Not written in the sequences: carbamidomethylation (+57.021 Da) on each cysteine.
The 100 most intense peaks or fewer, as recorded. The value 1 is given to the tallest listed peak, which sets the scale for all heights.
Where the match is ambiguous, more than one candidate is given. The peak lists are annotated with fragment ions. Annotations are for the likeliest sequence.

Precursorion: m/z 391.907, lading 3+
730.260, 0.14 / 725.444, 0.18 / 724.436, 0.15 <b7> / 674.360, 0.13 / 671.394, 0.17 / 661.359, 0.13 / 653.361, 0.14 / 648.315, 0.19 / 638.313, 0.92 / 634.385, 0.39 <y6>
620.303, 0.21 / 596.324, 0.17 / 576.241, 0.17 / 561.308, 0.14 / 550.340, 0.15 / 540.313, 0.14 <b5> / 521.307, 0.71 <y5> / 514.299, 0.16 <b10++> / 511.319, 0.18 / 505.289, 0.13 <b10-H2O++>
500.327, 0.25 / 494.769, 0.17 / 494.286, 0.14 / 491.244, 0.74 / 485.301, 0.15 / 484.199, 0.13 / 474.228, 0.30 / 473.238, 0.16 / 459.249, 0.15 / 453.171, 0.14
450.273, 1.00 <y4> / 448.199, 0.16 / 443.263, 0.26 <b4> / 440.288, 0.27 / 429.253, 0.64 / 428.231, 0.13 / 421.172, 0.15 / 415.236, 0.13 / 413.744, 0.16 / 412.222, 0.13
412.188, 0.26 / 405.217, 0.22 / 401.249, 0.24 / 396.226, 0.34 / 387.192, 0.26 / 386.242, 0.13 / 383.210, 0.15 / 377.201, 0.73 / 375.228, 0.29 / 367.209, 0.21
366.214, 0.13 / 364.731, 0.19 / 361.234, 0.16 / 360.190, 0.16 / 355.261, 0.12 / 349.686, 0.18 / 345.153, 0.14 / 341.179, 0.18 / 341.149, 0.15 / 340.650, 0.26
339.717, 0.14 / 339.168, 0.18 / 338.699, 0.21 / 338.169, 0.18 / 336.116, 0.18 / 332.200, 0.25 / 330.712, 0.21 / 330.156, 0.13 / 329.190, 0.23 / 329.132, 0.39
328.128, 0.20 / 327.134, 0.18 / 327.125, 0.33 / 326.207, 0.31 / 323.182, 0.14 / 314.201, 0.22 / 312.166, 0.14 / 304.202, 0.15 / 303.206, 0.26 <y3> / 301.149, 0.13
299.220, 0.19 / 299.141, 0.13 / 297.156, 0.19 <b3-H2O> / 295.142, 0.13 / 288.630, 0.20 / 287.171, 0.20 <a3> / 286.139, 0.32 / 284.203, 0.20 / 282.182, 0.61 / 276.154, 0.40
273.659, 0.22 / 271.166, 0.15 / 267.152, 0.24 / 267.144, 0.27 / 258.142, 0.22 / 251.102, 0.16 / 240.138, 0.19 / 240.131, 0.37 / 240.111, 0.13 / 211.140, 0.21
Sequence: GKEKPIAFVGK
Estimated confidence: almost certain
Bonds covered: 6 of 10
From protein: Probable cytosol aminopeptidase (pepA, Q57E51)
Location: 253-263
Taxon: Brucella abortus
Neutral mass: 1172.699 Da

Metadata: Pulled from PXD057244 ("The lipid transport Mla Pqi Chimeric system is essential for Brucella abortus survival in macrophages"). Derived from Brucella abortus. Sample details: material: cell lysate; extract: Strep-tag affinity pull-down of MpcA (MagStrep XT beads). The protease used was trypsin. The mass spectrometer used for acquisition was timsTOF Pro.